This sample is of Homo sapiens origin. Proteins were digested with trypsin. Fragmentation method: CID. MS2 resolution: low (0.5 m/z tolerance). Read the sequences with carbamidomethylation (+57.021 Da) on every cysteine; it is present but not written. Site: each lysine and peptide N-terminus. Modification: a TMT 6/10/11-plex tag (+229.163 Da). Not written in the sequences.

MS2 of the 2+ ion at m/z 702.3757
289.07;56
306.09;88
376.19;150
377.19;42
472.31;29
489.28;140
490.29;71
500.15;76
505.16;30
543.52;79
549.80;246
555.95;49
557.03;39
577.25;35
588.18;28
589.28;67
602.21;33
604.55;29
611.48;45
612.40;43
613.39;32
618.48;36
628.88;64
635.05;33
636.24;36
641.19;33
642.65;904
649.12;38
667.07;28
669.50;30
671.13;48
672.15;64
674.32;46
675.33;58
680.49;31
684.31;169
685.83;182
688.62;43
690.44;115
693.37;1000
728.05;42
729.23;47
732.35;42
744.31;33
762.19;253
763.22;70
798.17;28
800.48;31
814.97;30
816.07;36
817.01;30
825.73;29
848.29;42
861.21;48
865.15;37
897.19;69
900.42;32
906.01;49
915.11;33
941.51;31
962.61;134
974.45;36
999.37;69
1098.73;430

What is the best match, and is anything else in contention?
EAIVPMEVWT
Probability: 0.95
Close rivals: none found

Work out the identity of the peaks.
y2 = 306.09; b3 = 543.52; b4 = 642.65; prec-H2O^2+ = 693.37; y6-H2O = 744.31; y6 = 762.19; y6 iso1 = 763.22; y8 = 974.45; b8 = 1098.73

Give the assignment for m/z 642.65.
What appears at m/z 642.65 is b4, namely the first 4 residues (EAIV), charge 1+.